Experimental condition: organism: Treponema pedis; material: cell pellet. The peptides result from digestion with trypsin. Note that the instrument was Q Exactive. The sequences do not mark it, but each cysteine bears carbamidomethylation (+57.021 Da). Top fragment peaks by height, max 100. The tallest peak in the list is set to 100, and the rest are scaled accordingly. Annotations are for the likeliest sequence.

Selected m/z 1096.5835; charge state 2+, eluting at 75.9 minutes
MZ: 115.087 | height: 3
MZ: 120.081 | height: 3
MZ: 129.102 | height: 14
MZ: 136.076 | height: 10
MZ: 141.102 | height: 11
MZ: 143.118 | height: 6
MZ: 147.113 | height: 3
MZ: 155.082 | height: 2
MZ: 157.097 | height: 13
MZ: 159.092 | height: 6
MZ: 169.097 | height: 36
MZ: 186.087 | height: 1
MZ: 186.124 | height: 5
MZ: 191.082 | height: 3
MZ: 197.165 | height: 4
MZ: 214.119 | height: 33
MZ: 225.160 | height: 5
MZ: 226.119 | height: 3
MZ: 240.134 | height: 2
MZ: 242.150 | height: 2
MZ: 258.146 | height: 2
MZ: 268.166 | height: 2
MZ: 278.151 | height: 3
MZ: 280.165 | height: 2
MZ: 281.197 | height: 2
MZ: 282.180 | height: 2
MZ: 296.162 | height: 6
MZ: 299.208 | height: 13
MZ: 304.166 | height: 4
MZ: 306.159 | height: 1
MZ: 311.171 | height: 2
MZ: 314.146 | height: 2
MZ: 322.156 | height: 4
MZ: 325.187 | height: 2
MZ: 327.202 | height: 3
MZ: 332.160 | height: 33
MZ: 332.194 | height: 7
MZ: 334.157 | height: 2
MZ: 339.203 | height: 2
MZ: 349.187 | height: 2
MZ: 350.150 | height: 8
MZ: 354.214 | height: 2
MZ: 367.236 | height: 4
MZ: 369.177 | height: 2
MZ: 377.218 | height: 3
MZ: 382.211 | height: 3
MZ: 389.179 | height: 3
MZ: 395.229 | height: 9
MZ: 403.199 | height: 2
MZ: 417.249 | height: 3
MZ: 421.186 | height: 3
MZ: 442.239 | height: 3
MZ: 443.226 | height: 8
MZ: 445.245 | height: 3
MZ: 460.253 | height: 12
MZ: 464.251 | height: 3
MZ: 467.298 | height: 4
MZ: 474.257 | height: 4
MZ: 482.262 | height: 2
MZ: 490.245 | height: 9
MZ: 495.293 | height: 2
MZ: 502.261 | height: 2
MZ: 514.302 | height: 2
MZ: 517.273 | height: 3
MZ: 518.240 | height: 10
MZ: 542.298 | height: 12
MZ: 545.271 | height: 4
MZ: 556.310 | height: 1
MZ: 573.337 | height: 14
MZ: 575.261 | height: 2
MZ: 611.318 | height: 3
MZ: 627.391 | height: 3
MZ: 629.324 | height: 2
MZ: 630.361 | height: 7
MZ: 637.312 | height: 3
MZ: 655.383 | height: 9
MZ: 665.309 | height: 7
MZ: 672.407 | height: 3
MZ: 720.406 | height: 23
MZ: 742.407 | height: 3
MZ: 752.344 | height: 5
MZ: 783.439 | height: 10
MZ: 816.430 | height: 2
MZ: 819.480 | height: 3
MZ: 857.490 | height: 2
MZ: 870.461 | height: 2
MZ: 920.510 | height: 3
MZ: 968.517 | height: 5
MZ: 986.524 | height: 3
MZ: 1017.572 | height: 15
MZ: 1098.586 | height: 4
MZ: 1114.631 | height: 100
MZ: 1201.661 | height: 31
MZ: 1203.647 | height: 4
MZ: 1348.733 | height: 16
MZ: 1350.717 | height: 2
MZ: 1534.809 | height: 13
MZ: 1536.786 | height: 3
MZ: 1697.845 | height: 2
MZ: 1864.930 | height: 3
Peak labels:
147.11: y1 +K
332.19: y3 +GQ
460.25: y4 +Q
573.34: y5 +L
720.41: y6 +F
819.48: y7 +V
1017.57: y9 +PT
1114.63: y10 +P
1201.66: y11 +S
1348.73: y12 +F
1534.81: y13 +W
157.10: b2 +GV
214.12: b3 +G
327.20: b4 +L
495.29: b6 +PA
258.15: y2-NH3
442.24: y4-H2O
443.23: y4-NH3
556.31: y5-NH3
129.10: a2
186.12: a3
299.21: a4
467.30: a6
141.10: internal PA-CO
169.10: internal PA
186.09: internal QG
242.15: internal LQ
268.17: internal GLP
278.15: internal PPT-H2O
282.18: internal LPA
296.16: internal PPT
306.16: internal WF-CO
314.15: internal QGQ
322.16: internal YW-CO
332.16: internal PAY
334.16: internal WF
339.20: internal GLPA
350.15: internal YW
367.24: internal VGLP
395.23: internal PPTV
421.19: internal AYW
445.25: internal LPAY
518.24: internal PAYW
542.30: internal PPTVF
655.38: internal PPTVFL
665.31: internal PAYWF
752.34: internal PAYWFS
120.08: F immonium
136.08: Y immonium
159.09: W immonium
ID: GVGLPAYWFSPPTVFLQGQK
Match probability: 99%
Modified residues: none
Calculated monoisotopic mass: 2191.1466 Da
Explained intensity: 77%
Cleavages seen: 15 of 19
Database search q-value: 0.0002
Protein: Oligopeptide ABC transporter substrate-bindingprotein (TPE_2092, S6A4N0)
Precursor neutral mass: 2191.152 Da